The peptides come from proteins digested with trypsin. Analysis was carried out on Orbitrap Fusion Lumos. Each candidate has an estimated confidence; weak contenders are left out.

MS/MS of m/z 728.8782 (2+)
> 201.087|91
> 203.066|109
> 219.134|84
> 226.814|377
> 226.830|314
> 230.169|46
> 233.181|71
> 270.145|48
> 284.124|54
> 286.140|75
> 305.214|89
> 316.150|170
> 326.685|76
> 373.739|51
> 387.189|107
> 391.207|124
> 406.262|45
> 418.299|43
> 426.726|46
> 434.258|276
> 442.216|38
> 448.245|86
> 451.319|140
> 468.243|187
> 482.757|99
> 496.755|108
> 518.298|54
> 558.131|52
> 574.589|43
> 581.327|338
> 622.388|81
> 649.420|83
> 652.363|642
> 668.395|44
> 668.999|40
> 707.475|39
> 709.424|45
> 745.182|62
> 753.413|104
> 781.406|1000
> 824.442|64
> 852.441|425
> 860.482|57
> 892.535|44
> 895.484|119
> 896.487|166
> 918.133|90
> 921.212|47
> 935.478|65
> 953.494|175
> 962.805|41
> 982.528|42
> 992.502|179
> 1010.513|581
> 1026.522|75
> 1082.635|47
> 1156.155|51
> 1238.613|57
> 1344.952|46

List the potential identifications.
(tmtpro)-EFAEATGIDSL
P(correct): 99%
Not ruled out: none in contention

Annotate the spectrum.
y_2 at 219.134, b_1 at 434.258, b_2 at 581.327, b_3 at 652.363, b_4 at 781.406, b_5 at 852.441, b_6 at 953.494, b_7 at 1010.513, b_9 at 1238.613, y_3-H2O at 316.150, b_6-H2O at 935.478, b_7-H2O at 992.502, a_1 at 406.262, a_4 at 753.413, a_5 at 824.442, int(AE) at 201.087, int(DS) at 203.066, int(GID) at 286.140, int(TGID) at 387.189, tag ion at 305.214

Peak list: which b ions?
b1, b2, b3, b4, b5, b6, b7 and b9.

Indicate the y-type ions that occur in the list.
y2.